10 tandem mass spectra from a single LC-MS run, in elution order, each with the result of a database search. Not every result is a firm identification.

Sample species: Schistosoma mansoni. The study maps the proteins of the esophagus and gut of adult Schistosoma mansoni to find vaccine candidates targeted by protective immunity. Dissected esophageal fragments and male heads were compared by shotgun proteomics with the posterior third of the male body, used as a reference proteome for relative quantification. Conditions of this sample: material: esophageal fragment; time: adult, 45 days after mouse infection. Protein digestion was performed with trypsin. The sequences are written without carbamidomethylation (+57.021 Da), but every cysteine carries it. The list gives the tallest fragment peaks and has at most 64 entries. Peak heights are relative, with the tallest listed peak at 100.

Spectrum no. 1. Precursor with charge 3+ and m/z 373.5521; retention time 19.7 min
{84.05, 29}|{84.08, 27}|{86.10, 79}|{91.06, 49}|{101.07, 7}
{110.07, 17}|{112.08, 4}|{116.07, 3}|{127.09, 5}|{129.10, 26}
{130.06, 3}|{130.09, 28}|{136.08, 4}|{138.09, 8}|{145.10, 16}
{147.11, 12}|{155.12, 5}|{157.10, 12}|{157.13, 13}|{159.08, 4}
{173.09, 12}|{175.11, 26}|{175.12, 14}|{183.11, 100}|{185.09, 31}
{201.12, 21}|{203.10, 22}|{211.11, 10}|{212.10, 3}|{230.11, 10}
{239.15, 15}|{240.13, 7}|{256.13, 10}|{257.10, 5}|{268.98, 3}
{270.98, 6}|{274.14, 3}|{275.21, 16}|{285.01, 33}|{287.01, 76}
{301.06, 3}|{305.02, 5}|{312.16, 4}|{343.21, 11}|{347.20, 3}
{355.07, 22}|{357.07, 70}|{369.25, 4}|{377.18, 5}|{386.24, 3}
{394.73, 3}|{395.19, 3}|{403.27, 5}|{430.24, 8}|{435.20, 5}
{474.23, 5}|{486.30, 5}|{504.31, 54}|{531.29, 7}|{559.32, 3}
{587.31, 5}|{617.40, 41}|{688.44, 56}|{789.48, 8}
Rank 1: EVTTAITQKK
Conf.: confident, 99%
Chemical formula: C48H87N13O17
Peak labels:
{84.05, 29} = immonium E-H2O|{84.08, 27} = immonium K-NH3|{86.10, 79} = immonium L/I|{91.06, 49} = ?|{101.07, 7} = immonium Q
{110.07, 17} = ?|{112.08, 4} = ?|{116.07, 3} = ?|{127.09, 5} = ?|{129.10, 26} = y1-H2O
{130.06, 3} = ?|{130.09, 28} = y1-NH3|{136.08, 4} = ?|{138.09, 8} = ?|{145.10, 16} = ?
{147.11, 12} = y1|{155.12, 5} = ?|{157.10, 12} = ?|{157.13, 13} = ?|{159.08, 4} = ?
{173.09, 12} = ?|{175.11, 26} = ?|{175.12, 14} = ?|{183.11, 100} = ?|{185.09, 31} = ?
{201.12, 21} = a2|{203.10, 22} = ?|{211.11, 10} = b2-H2O|{212.10, 3} = ?|{230.11, 10} = ?
{239.15, 15} = ?|{240.13, 7} = ?|{256.13, 10} = int. TTA-H2O|{257.10, 5} = ?|{268.98, 3} = ?
{270.98, 6} = ?|{274.14, 3} = int. TTA|{275.21, 16} = y2|{285.01, 33} = ?|{287.01, 76} = ?
{301.06, 3} = ?|{305.02, 5} = ?|{312.16, 4} = b3-H2O|{343.21, 11} = ?|{347.20, 3} = ?
{355.07, 22} = ?|{357.07, 70} = ?|{369.25, 4} = ?|{377.18, 5} = ?|{386.24, 3} = y3-NH3
{394.73, 3} = ?|{395.19, 3} = ?|{403.27, 5} = y3|{430.24, 8} = ?|{435.20, 5} = ?
{474.23, 5} = ?|{486.30, 5} = y4-H2O|{504.31, 54} = y4|{531.29, 7} = ?|{559.32, 3} = ?
{587.31, 5} = ?|{617.40, 41} = y5|{688.44, 56} = y6|{789.48, 8} = y7

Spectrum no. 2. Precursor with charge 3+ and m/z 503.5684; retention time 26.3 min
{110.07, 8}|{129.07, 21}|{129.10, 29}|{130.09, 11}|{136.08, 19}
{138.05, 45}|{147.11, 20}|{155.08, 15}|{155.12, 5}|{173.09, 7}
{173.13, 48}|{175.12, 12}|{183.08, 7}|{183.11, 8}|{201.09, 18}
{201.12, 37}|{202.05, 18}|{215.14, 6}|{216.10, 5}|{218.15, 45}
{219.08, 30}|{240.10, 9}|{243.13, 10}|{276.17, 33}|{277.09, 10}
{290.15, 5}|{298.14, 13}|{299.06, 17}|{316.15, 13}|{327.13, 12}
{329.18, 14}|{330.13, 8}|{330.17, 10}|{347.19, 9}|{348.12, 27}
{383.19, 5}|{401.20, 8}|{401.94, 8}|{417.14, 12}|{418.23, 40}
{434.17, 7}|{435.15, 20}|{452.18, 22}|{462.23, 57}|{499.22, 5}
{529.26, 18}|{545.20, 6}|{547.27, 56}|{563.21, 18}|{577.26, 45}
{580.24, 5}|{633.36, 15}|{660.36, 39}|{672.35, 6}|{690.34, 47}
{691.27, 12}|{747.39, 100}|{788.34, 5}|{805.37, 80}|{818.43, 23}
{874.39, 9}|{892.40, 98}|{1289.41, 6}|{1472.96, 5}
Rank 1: AM[Oxidation]ESQQASLEAEAK
Conf.: confident, 99%
Chemical formula: C60H101N17O26S
Peak labels:
{110.07, 8} = ?|{129.07, 21} = ?|{129.10, 29} = y1-H2O|{130.09, 11} = y1-NH3|{136.08, 19} = ?
{138.05, 45} = ?|{147.11, 20} = y1|{155.08, 15} = b2-CH4SO|{155.12, 5} = ?|{173.09, 7} = int. EA-CO
{173.13, 48} = ?|{175.12, 12} = ?|{183.08, 7} = int. EA-H2O|{183.11, 8} = ?|{201.09, 18} = int. EA
{201.12, 37} = y2-NH3|{202.05, 18} = ?|{215.14, 6} = int. LE-CO|{216.10, 5} = int. SQ|{218.15, 45} = y2
{219.08, 30} = b2|{240.10, 9} = ?|{243.13, 10} = int. LE|{276.17, 33} = ?|{277.09, 10} = int. M[Oxidation]E
{290.15, 5} = ?|{298.14, 13} = ?|{299.06, 17} = ?|{316.15, 13} = ?|{327.13, 12} = ?
{329.18, 14} = y3-H2O|{330.13, 8} = int. EAE|{330.17, 10} = y3-NH3|{347.19, 9} = y3|{348.12, 27} = b3
{383.19, 5} = ?|{401.20, 8} = y4-NH3|{401.94, 8} = ?|{417.14, 12} = b4-H2O|{418.23, 40} = y4
{434.17, 7} = ?|{435.15, 20} = b4|{452.18, 22} = ?|{462.23, 57} = ?|{499.22, 5} = b5-CH4SO
{529.26, 18} = y5-H2O|{545.20, 6} = b5-H2O|{547.27, 56} = y5|{563.21, 18} = b5|{577.26, 45} = ?
{580.24, 5} = ?|{633.36, 15} = ?|{660.36, 39} = y6|{672.35, 6} = ?|{690.34, 47} = ?
{691.27, 12} = b6|{747.39, 100} = y7|{788.34, 5} = ?|{805.37, 80} = ?|{818.43, 23} = y8
{874.39, 9} = ?|{892.40, 98} = ?|{1289.41, 6} = ?|{1472.96, 5} = ?
Probably co-isolated: LSDLDGETR (2+, m/z 503.25): y1 175.12, y2 276.17, b3 316.15, y4 462.23, y5 577.26, y6 690.34, y7 805.37, y8 892.40

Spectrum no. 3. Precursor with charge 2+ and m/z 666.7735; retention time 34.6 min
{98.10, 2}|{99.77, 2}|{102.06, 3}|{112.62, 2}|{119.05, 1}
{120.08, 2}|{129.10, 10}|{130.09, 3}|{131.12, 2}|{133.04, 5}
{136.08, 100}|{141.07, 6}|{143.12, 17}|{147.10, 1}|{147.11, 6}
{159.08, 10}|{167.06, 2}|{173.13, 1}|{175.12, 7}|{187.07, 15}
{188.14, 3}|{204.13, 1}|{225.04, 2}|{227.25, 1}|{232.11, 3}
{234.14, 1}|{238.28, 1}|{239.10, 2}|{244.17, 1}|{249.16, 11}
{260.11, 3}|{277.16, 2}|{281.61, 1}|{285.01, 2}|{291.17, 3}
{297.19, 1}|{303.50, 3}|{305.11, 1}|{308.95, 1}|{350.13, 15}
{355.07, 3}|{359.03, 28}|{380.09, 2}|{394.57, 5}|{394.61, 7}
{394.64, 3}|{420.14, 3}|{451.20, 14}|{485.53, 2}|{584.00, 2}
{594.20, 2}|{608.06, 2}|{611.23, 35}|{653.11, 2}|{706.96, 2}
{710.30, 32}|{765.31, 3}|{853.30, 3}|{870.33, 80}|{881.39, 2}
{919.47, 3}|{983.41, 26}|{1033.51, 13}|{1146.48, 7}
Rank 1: GEYLCVCCGSK
Conf.: confident, 99%
Chemical formula: C53H85N15O19S3
Peak labels:
{98.10, 2} = ?|{99.77, 2} = ?|{102.06, 3} = immonium E|{112.62, 2} = ?|{119.05, 1} = ?
{120.08, 2} = ?|{129.10, 10} = y1-H2O|{130.09, 3} = y1-NH3|{131.12, 2} = ?|{133.04, 5} = immonium C(cam)
{136.08, 100} = immonium Y|{141.07, 6} = ?|{143.12, 17} = ?|{147.10, 1} = ?|{147.11, 6} = y1
{159.08, 10} = a2|{167.06, 2} = ?|{173.13, 1} = ?|{175.12, 7} = ?|{187.07, 15} = b2
{188.14, 3} = ?|{204.13, 1} = ?|{225.04, 2} = ?|{227.25, 1} = ?|{232.11, 3} = int. CV-CO
{234.14, 1} = y2|{238.28, 1} = ?|{239.10, 2} = ?|{244.17, 1} = ?|{249.16, 11} = int. YL-CO
{260.11, 3} = int. CV|{277.16, 2} = int. YL|{281.61, 1} = ?|{285.01, 2} = ?|{291.17, 3} = y3
{297.19, 1} = ?|{303.50, 3} = ?|{305.11, 1} = ?|{308.95, 1} = ?|{350.13, 15} = b3
{355.07, 3} = ?|{359.03, 28} = ?|{380.09, 2} = ?|{394.57, 5} = ?|{394.61, 7} = ?
{394.64, 3} = ?|{420.14, 3} = int. CVC|{451.20, 14} = y4|{485.53, 2} = ?|{584.00, 2} = ?
{594.20, 2} = y5-NH3|{608.06, 2} = ?|{611.23, 35} = y5|{653.11, 2} = ?|{706.96, 2} = ?
{710.30, 32} = y6|{765.31, 3} = ?|{853.30, 3} = y7-NH3|{870.33, 80} = y7|{881.39, 2} = ?
{919.47, 3} = ?|{983.41, 26} = y8|{1033.51, 13} = ?|{1146.48, 7} = y9

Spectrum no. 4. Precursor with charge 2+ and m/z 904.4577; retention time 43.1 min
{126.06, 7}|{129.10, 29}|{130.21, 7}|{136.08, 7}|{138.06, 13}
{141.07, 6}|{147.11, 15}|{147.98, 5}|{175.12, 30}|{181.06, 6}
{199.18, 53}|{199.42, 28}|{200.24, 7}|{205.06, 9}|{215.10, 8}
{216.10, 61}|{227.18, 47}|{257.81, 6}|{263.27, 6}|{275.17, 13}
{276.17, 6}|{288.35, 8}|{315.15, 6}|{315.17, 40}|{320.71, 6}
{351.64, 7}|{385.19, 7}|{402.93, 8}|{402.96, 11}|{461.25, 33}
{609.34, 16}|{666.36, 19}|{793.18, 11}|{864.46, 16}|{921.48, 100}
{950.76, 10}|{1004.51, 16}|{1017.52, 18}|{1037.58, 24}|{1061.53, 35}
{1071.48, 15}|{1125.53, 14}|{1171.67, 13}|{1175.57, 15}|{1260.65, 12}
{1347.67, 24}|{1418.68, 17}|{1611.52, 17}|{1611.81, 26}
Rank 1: IIVDQNGM[Oxidation]GPTGGYITR
Conf.: confident, 99%
Chemical formula: C77H126N22O26S
Peak labels:
{126.06, 7} = ?|{129.10, 29} = ?|{130.21, 7} = ?|{136.08, 7} = immonium Y|{138.06, 13} = ?
{141.07, 6} = ?|{147.11, 15} = ?|{147.98, 5} = ?|{175.12, 30} = y1|{181.06, 6} = ?
{199.18, 53} = a2|{199.42, 28} = ?|{200.24, 7} = ?|{205.06, 9} = ?|{215.10, 8} = ?
{216.10, 61} = int. TGG|{227.18, 47} = b2|{257.81, 6} = ?|{263.27, 6} = ?|{275.17, 13} = ?
{276.17, 6} = y2|{288.35, 8} = ?|{315.15, 6} = ?|{315.17, 40} = ?|{320.71, 6} = ?
{351.64, 7} = ?|{385.19, 7} = ?|{402.93, 8} = ?|{402.96, 11} = ?|{461.25, 33} = ?
{609.34, 16} = y5|{666.36, 19} = y6|{793.18, 11} = ?|{864.46, 16} = y8|{921.48, 100} = y9
{950.76, 10} = ?|{1004.51, 16} = y10-CH4SO|{1017.52, 18} = ?|{1037.58, 24} = ?|{1061.53, 35} = y11-CH4SO
{1071.48, 15} = ?|{1125.53, 14} = y11|{1171.67, 13} = ?|{1175.57, 15} = y12-CH4SO|{1260.65, 12} = ?
{1347.67, 24} = ?|{1418.68, 17} = ?|{1611.52, 17} = ?|{1611.81, 26} = ?

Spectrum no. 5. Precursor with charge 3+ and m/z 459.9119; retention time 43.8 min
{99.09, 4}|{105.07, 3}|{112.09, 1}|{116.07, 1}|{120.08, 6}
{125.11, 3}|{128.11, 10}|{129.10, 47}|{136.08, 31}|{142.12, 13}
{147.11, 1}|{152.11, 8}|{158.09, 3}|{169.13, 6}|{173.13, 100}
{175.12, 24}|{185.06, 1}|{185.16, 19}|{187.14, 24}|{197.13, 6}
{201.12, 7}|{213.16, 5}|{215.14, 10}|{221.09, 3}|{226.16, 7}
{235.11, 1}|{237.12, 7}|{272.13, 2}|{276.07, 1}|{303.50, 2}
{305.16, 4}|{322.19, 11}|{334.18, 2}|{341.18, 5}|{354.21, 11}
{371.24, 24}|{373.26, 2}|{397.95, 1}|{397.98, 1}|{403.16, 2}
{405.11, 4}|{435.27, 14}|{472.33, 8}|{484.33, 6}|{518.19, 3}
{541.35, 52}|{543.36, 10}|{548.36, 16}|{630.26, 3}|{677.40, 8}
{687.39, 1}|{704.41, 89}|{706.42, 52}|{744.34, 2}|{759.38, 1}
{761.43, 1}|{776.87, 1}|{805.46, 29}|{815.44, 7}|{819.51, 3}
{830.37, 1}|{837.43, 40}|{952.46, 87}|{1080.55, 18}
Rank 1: SIPKDCELIFR
Conf.: confident, 99%
Chemical formula: C61H100N16O18S
Peak labels:
{99.09, 4} = ?|{105.07, 3} = ?|{112.09, 1} = immonium R-NH3|{116.07, 1} = ?|{120.08, 6} = immonium F
{125.11, 3} = ?|{128.11, 10} = ?|{129.10, 47} = ?|{136.08, 31} = ?|{142.12, 13} = ?
{147.11, 1} = ?|{152.11, 8} = ?|{158.09, 3} = y1-NH3|{169.13, 6} = ?|{173.13, 100} = a2
{175.12, 24} = y1|{185.06, 1} = ?|{185.16, 19} = ?|{187.14, 24} = ?|{197.13, 6} = ?
{201.12, 7} = b2|{213.16, 5} = ?|{215.14, 10} = ?|{221.09, 3} = ?|{226.16, 7} = ?
{235.11, 1} = ?|{237.12, 7} = ?|{272.13, 2} = ?|{276.07, 1} = ?|{303.50, 2} = ?
{305.16, 4} = y2-NH3|{322.19, 11} = y2|{334.18, 2} = ?|{341.18, 5} = int. PKD|{354.21, 11} = ?
{371.24, 24} = ?|{373.26, 2} = ?|{397.95, 1} = ?|{397.98, 1} = ?|{403.16, 2} = int. CEL
{405.11, 4} = int. DCE|{435.27, 14} = y3|{472.33, 8} = ?|{484.33, 6} = ?|{518.19, 3} = int. DCEL
{541.35, 52} = ?|{543.36, 10} = ?|{548.36, 16} = y4|{630.26, 3} = int. PKDCE|{677.40, 8} = y5
{687.39, 1} = ?|{704.41, 89} = ?|{706.42, 52} = ?|{744.34, 2} = ?|{759.38, 1} = ?
{761.43, 1} = ?|{776.87, 1} = ?|{805.46, 29} = ?|{815.44, 7} = ?|{819.51, 3} = ?
{830.37, 1} = b7|{837.43, 40} = y6|{952.46, 87} = y7|{1080.55, 18} = y8
Probably co-isolated: VLYAVVVR (2+, m/z 459.79): b2 213.16, y3 373.26, y4 472.33, y5 543.36, y6 706.42, y7 819.51

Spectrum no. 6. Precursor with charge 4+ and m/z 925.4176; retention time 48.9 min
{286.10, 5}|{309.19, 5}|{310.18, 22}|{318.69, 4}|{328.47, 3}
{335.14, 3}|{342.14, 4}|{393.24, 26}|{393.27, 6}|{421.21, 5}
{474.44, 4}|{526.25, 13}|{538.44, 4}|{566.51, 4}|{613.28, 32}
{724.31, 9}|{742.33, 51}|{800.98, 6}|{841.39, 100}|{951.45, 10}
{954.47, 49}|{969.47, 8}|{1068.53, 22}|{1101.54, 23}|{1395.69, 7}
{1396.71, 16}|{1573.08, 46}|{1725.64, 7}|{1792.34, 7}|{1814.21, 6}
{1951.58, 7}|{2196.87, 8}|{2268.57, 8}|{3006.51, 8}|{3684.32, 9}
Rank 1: SSSINHETIVQMNDHTDQTESDQFIVESSEYK
Conf.: probable, 90%
Chemical formula: C154H236N42O62S
Peak labels:
{286.10, 5} = ?|{309.19, 5} = ?|{310.18, 22} = y2|{318.69, 4} = ?|{328.47, 3} = ?
{335.14, 3} = ?|{342.14, 4} = ?|{393.24, 26} = ?|{393.27, 6} = ?|{421.21, 5} = y3-H2O
{474.44, 4} = ?|{526.25, 13} = y4|{538.44, 4} = ?|{566.51, 4} = ?|{613.28, 32} = y5
{724.31, 9} = y6-H2O|{742.33, 51} = y6|{800.98, 6} = ?|{841.39, 100} = y7|{951.45, 10} = b9-H2O
{954.47, 49} = y8|{969.47, 8} = b9|{1068.53, 22} = b10|{1101.54, 23} = y9|{1395.69, 7} = ?
{1396.71, 16} = ?|{1573.08, 46} = ?|{1725.64, 7} = ?|{1792.34, 7} = ?|{1814.21, 6} = ?
{1951.58, 7} = ?|{2196.87, 8} = ?|{2268.57, 8} = ?|{3006.51, 8} = ?|{3684.32, 9} = ?

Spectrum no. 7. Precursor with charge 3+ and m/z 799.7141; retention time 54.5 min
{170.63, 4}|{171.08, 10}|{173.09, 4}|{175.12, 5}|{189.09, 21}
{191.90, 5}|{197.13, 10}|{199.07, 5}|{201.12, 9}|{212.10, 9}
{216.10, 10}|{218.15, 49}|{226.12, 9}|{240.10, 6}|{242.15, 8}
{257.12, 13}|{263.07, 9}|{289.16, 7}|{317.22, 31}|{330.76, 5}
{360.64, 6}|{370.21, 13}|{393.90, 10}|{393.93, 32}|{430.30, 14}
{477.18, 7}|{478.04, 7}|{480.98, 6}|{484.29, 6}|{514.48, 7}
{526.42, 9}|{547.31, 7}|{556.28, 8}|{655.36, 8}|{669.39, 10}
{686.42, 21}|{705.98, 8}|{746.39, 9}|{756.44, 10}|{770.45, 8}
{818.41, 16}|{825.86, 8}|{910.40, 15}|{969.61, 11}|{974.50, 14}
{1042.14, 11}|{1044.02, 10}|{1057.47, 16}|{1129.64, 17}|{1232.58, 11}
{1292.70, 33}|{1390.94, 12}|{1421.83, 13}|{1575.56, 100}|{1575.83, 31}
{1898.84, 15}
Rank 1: TSM[Oxidation]DNSTTNHYCGLIQQLVAK
Conf.: probable, 90%
Chemical formula: C99H161N29O36S2
Peak labels:
{170.63, 4} = ?|{171.08, 10} = b2-H2O|{173.09, 4} = ?|{175.12, 5} = ?|{189.09, 21} = b2
{191.90, 5} = ?|{197.13, 10} = ?|{199.07, 5} = ?|{201.12, 9} = y2-NH3|{212.10, 9} = ?
{216.10, 10} = ?|{218.15, 49} = y2|{226.12, 9} = ?|{240.10, 6} = ?|{242.15, 8} = ?
{257.12, 13} = ?|{263.07, 9} = ?|{289.16, 7} = ?|{317.22, 31} = y3|{330.76, 5} = ?
{360.64, 6} = ?|{370.21, 13} = int. IQQ|{393.90, 10} = ?|{393.93, 32} = ?|{430.30, 14} = y4
{477.18, 7} = ?|{478.04, 7} = ?|{480.98, 6} = ?|{484.29, 6} = ?|{514.48, 7} = ?
{526.42, 9} = ?|{547.31, 7} = ?|{556.28, 8} = ?|{655.36, 8} = ?|{669.39, 10} = y6-NH3
{686.42, 21} = y6|{705.98, 8} = ?|{746.39, 9} = ?|{756.44, 10} = ?|{770.45, 8} = ?
{818.41, 16} = ?|{825.86, 8} = ?|{910.40, 15} = ?|{969.61, 11} = y9|{974.50, 14} = ?
{1042.14, 11} = ?|{1044.02, 10} = ?|{1057.47, 16} = ?|{1129.64, 17} = y10|{1232.58, 11} = ?
{1292.70, 33} = y11|{1390.94, 12} = ?|{1421.83, 13} = ?|{1575.56, 100} = ?|{1575.83, 31} = ?
{1898.84, 15} = ?

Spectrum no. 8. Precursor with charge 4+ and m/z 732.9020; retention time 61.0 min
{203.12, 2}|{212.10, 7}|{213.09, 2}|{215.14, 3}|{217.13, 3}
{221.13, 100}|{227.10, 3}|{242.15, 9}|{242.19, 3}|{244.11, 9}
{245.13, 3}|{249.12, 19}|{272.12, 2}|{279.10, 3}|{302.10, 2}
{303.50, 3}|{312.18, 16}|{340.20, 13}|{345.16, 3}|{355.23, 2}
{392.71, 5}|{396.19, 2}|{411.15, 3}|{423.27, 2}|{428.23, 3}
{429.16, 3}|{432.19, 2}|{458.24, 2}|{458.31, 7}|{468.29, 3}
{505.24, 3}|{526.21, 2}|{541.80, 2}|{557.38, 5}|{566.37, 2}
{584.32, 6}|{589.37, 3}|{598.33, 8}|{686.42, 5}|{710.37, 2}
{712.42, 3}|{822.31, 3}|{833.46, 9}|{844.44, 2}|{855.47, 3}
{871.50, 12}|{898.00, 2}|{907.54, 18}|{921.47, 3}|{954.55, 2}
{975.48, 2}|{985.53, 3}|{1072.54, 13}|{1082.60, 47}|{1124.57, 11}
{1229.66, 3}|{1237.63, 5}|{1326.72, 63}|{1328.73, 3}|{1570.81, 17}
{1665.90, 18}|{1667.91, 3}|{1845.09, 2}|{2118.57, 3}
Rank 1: TFTSTGWIQIKPGGKPFPNGQEVGILR
Conf.: probable, 90%
Chemical formula: C135H210N36O37
Peak labels:
{203.12, 2} = ?|{212.10, 7} = int. PN|{213.09, 2} = ?|{215.14, 3} = ?|{217.13, 3} = int. PF-CO
{221.13, 100} = a2|{227.10, 3} = ?|{242.15, 9} = int. IQ|{242.19, 3} = int. IK|{244.11, 9} = int. GW
{245.13, 3} = int. PF|{249.12, 19} = b2|{272.12, 2} = ?|{279.10, 3} = ?|{302.10, 2} = ?
{303.50, 3} = ?|{312.18, 16} = ?|{340.20, 13} = int. KPGG|{345.16, 3} = int. TGW|{355.23, 2} = int. IQI
{392.71, 5} = ?|{396.19, 2} = ?|{411.15, 3} = ?|{423.27, 2} = ?|{428.23, 3} = int. WIQ
{429.16, 3} = ?|{432.19, 2} = int. STGW|{458.24, 2} = int. TGWI|{458.31, 7} = y4|{468.29, 3} = ?
{505.24, 3} = ?|{526.21, 2} = ?|{541.80, 2} = y10(2+)|{557.38, 5} = y5|{566.37, 2} = ?
{584.32, 6} = int. PGGKPF|{589.37, 3} = ?|{598.33, 8} = ?|{686.42, 5} = y6|{710.37, 2} = ?
{712.42, 3} = ?|{822.31, 3} = ?|{833.46, 9} = y16(2+)|{844.44, 2} = ?|{855.47, 3} = ?
{871.50, 12} = y8|{898.00, 2} = ?|{907.54, 18} = ?|{921.47, 3} = ?|{954.55, 2} = ?
{975.48, 2} = ?|{985.53, 3} = ?|{1072.54, 13} = ?|{1082.60, 47} = y10|{1124.57, 11} = ?
{1229.66, 3} = y11|{1237.63, 5} = ?|{1326.72, 63} = y12|{1328.73, 3} = ?|{1570.81, 17} = ?
{1665.90, 18} = y16|{1667.91, 3} = ?|{1845.09, 2} = ?|{2118.57, 3} = ?

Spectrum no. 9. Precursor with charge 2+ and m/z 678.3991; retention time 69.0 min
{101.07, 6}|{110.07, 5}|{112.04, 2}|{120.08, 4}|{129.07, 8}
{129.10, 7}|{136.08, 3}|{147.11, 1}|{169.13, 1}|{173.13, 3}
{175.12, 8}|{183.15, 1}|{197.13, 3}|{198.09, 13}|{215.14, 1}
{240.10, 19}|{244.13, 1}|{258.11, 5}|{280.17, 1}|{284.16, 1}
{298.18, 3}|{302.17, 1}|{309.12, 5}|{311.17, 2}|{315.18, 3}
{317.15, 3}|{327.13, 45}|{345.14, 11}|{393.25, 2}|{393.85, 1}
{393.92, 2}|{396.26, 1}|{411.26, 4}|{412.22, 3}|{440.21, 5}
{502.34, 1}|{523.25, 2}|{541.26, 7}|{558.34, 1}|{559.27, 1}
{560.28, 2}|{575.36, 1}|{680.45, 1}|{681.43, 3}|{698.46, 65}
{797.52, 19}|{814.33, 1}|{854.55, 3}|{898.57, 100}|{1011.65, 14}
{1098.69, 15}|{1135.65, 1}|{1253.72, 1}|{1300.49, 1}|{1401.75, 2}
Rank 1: [Acetyl]-SQSITVPVTLIR
Conf.: confident, 99%
Chemical formula: C60H106N16O19
Peak labels:
{101.07, 6} = immonium Q|{110.07, 5} = ?|{112.04, 2} = ?|{120.08, 4} = ?|{129.07, 8} = ?
{129.10, 7} = ?|{136.08, 3} = ?|{147.11, 1} = ?|{169.13, 1} = int. VP-CO|{173.13, 3} = ?
{175.12, 8} = y1|{183.15, 1} = ?|{197.13, 3} = int. VP|{198.09, 13} = ?|{215.14, 1} = int. IT
{240.10, 19} = b2-H2O|{244.13, 1} = ?|{258.11, 5} = b2|{280.17, 1} = int. TVP-H2O|{284.16, 1} = int. SIT-H2O
{298.18, 3} = int. TVP|{302.17, 1} = int. SIT|{309.12, 5} = ?|{311.17, 2} = ?|{315.18, 3} = ?
{317.15, 3} = a3|{327.13, 45} = b3-H2O|{345.14, 11} = b3|{393.25, 2} = ?|{393.85, 1} = ?
{393.92, 2} = ?|{396.26, 1} = ?|{411.26, 4} = int. ITVP|{412.22, 3} = ?|{440.21, 5} = b4-H2O
{502.34, 1} = y4|{523.25, 2} = ?|{541.26, 7} = b5-H2O|{558.34, 1} = ?|{559.27, 1} = b5
{560.28, 2} = ?|{575.36, 1} = ?|{680.45, 1} = y6-H2O|{681.43, 3} = y6-NH3|{698.46, 65} = y6
{797.52, 19} = y7|{814.33, 1} = ?|{854.55, 3} = ?|{898.57, 100} = y8|{1011.65, 14} = y9
{1098.69, 15} = y10|{1135.65, 1} = ?|{1253.72, 1} = ?|{1300.49, 1} = ?|{1401.75, 2} = ?

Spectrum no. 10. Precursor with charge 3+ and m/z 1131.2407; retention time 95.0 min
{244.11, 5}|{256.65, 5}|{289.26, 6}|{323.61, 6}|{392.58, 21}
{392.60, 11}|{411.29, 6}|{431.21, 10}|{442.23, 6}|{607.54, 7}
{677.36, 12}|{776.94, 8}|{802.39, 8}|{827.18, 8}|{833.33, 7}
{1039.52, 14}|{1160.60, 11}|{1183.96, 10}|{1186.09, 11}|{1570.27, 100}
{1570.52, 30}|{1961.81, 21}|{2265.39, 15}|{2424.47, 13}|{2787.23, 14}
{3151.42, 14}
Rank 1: [Acetyl]-STLSEQIAIQEAVQNELQQTVFSQPIYER
Conf.: possible, 60%
Peak labels:
{244.11, 5} = ?|{256.65, 5} = ?|{289.26, 6} = ?|{323.61, 6} = ?|{392.58, 21} = ?
{392.60, 11} = ?|{411.29, 6} = ?|{431.21, 10} = b4|{442.23, 6} = ?|{607.54, 7} = ?
{677.36, 12} = y5|{776.94, 8} = ?|{802.39, 8} = ?|{827.18, 8} = ?|{833.33, 7} = ?
{1039.52, 14} = y8|{1160.60, 11} = ?|{1183.96, 10} = ?|{1186.09, 11} = ?|{1570.27, 100} = ?
{1570.52, 30} = ?|{1961.81, 21} = ?|{2265.39, 15} = ?|{2424.47, 13} = ?|{2787.23, 14} = ?
{3151.42, 14} = ?